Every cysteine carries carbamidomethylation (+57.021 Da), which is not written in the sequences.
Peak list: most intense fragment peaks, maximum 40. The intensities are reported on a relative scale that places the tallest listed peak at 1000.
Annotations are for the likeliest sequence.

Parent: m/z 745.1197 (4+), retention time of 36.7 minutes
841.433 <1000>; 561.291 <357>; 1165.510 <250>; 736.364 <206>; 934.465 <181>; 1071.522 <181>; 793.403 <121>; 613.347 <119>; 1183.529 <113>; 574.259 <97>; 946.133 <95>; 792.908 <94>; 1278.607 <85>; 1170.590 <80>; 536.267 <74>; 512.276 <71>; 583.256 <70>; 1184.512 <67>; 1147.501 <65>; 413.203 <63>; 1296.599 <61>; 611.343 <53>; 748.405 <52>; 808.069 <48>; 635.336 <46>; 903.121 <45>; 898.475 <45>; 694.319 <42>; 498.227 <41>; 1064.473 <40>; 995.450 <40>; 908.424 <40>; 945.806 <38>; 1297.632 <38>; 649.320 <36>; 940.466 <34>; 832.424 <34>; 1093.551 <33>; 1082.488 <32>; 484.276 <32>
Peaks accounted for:
y8: 934.465
y9 +H: 1071.522
y9++: 536.267
y10 +V: 1170.590
y11++ +V: 635.336
y13++ +SD: 736.364
y14++ +L: 792.908
y15++ +P: 841.433
y15+++: 561.291
y26+++: 945.806
b7: 694.319
b9 +VD: 908.424
b10 +S: 995.450
b10++: 498.227
b11 +S: 1082.488
b12 +T: 1183.529
b13 +I: 1296.599
y15-H2O++: 832.424
b11-H2O: 1064.473
b12-H2O: 1165.510
b12-H2O++: 583.256
b13-H2O: 1278.607
int(PLSD): 413.203
int(PLSDV): 512.276
int(PLSDVV): 611.343
y14++ iso1: 793.403
y26+++ iso1: 946.133
Likeliest peptide: AAEDAVHVDSSTIPLSDVVHGMESEILR (0.90)
Modifications: none | Monoisotopic mass: 2976.4499 Da | Cleavages seen: 13 of 27 | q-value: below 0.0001 | Measured neutral mass: 2976.450 Da | Residues the ladder does not order: E3-H7, V8-D9, S16-D17, G21-R28

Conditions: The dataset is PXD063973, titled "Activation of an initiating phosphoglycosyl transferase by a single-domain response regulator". Sample origin: Myxococcus xanthus DK 1622. Conditions of this sample: strain: DK1622 background; material: cells. The digest was prepared with trypsin. Mass spectrometer Orbitrap Exploris 480, fragmentation HCD.